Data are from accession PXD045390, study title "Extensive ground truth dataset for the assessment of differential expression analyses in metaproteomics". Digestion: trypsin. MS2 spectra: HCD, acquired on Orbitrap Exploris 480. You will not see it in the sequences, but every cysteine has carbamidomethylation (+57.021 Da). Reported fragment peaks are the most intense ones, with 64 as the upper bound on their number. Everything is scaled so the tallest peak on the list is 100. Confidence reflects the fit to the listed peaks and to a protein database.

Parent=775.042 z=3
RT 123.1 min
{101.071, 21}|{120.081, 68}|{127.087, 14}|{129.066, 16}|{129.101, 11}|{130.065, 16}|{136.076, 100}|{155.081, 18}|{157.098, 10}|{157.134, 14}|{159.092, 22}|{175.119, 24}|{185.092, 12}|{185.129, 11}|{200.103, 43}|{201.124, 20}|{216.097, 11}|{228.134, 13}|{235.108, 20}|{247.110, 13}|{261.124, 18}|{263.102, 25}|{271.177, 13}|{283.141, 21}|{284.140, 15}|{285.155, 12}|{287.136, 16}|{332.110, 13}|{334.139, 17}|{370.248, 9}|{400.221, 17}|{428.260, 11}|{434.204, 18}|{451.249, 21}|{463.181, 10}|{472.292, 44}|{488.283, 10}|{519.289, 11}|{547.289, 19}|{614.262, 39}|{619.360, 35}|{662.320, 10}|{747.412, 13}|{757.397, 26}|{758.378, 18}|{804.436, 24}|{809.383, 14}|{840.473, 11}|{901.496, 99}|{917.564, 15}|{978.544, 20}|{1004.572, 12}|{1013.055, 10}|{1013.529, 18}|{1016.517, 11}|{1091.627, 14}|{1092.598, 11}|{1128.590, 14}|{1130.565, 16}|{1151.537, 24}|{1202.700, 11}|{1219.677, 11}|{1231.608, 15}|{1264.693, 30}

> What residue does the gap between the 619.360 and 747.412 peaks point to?
With a residue mass of 128.059, glutamine (Q) matches the gap of 128.052.

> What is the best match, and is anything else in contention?
1) FSGAAIFDPWTNDPGQFPLSR | 0.99

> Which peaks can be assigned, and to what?
ion	m/z
imm. Q	101.071
imm. F	120.081
imm. W	159.092
y1	175.119
internal GAA	200.103
internal SGA	216.097
y4-NH3++	228.134
b2	235.108
internal PGQ	283.141
internal SGAA	287.136
b5	434.204
y8++	451.249
y4	472.292
a6	519.289
b6	547.289
internal PWTND	614.262
y5	619.360
y6	747.412
y7	804.436
b8	809.383
y8	901.496
y9	1016.517
y10	1130.565
y11	1231.608

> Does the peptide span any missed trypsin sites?
The peptide contains none.

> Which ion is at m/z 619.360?
The signal at m/z 619.360 is annotated y5: the last 5 residues (FPLSR), charge 1+.